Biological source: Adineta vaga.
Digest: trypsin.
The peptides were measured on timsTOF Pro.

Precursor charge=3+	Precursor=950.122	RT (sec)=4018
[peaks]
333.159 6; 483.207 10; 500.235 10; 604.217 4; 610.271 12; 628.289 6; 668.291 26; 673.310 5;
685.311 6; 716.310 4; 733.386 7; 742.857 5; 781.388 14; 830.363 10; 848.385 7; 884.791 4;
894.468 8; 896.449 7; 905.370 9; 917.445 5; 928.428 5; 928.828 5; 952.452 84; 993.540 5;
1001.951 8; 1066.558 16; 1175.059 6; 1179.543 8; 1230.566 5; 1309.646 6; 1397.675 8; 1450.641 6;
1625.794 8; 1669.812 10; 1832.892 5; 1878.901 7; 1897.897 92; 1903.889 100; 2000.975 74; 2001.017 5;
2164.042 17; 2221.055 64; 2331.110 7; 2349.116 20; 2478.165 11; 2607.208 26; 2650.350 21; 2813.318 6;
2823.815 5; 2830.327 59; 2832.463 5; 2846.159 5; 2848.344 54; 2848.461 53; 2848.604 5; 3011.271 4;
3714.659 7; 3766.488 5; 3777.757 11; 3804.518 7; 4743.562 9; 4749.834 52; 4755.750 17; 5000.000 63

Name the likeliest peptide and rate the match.
QLEEQGYPAYTTSAGWLGYSDDKIR
Confidence in the match: secure, 99%

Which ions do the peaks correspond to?
483.207 b4-NH3; 500.235 b4; 628.289 b5; 668.291 b6-NH3; 685.311 b6; 733.386 y6; 830.363 b7-H2O; 848.385 b7; 896.449 y7; 952.452 y17++; 1066.558 y9; 1175.059 y21++; 1179.543 b10; 1230.566 y22-H2O++; 1309.646 y11; 1450.641 b13-H2O; 1669.812 y15; 1832.892 y16; 1903.889 y17; 2000.975 y18; 2164.042 y19; 2221.055 y20; 2331.110 y21-H2O; 2349.116 y21; 2478.165 y22; 2607.208 y23; 2848.344 parent

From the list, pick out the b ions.
b4, b5, b6, b7 and b10.

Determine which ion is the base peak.
That's y17 at m/z 1903.889, in other words the last 17 residues (AYTTSAGWLGYSDDKIR), charge 1+.

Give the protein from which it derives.
Mitochondrial enolase superfamily member 1 (EDS130_LOCUS29822, A0A815CMF6, Adineta ricciae), residues 185 to 209; the same sequence is also encoded elsewhere (other genes: 8).